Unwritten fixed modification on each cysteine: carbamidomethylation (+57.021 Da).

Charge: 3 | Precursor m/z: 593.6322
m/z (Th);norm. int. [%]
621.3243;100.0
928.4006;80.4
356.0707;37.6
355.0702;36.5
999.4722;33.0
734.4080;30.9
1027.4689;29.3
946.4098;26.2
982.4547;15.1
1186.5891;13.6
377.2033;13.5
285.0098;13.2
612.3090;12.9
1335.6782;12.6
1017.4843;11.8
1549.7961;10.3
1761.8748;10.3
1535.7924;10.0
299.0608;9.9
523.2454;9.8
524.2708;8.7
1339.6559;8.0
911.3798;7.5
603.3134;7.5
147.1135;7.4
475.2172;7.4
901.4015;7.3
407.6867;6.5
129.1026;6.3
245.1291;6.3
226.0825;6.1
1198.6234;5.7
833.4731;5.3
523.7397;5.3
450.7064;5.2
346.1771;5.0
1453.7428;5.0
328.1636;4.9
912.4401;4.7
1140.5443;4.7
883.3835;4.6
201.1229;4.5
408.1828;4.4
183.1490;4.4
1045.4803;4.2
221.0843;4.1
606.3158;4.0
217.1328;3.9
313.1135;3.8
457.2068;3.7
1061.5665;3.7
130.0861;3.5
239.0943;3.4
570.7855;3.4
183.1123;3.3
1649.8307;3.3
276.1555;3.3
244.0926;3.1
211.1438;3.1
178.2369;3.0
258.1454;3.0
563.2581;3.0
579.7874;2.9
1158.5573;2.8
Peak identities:
147.11: y1+ +K
276.16: y2+ +E
377.20: y3+ +T
524.27: y4+ +F
621.32: y5+ +P
734.41: y6+ +L
833.47: y7+ +V
1061.57: y9+ +NN
1198.62: y10+ +H
1335.68: y11+ +H
1535.79: y13+ +SL
1649.83: y14+ +N
244.09: b2+ +EN
946.41: b8+
1045.48: b9+ +V
523.25: b9++
1158.56: b10+ +L
579.79: b10++
129.10: y1-H2O+
130.09: y1-NH3+
258.15: y2-H2O+
603.31: y5-H2O+
226.08: b2-H2O+
313.11: b3-H2O+
563.26: b5-H2O+
407.69: b7-H2O++
928.40: b8-H2O+
1027.47: b9-H2O+
1140.54: b10-H2O+
570.79: b10-H2O++
1017.48: a9+
183.11: int. SL-H2O
183.15: int. LP-CO
201.12: int. SL
211.14: int. LP
217.13: int. PF-CO
245.13: int. PF
328.16: int. NNV
346.18: int. PFT
475.22: int. PFTE
Call: ENSLHHNNVLPFTEK
Estimated probability: 99%
Calculated mass: 1777.8747 Da
Error: +0.0 ppm
Explained intensity: 64%
Bonds covered: 12 of 14
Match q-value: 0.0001
Order taken from the database: S3-L4

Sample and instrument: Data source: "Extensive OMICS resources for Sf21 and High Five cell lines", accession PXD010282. The study's record names Spodoptera frugiperda and Trichoplusia ni. Sample conditions: strain: High Five; material: cells; extract: tryptic peptides, high pH reversed-phase prefractionated; method: MaxQuant Andromeda peak list, HCD FTMS. Digestion: trypsin. The software merged each recognised isotope cluster into one peak at charge 1.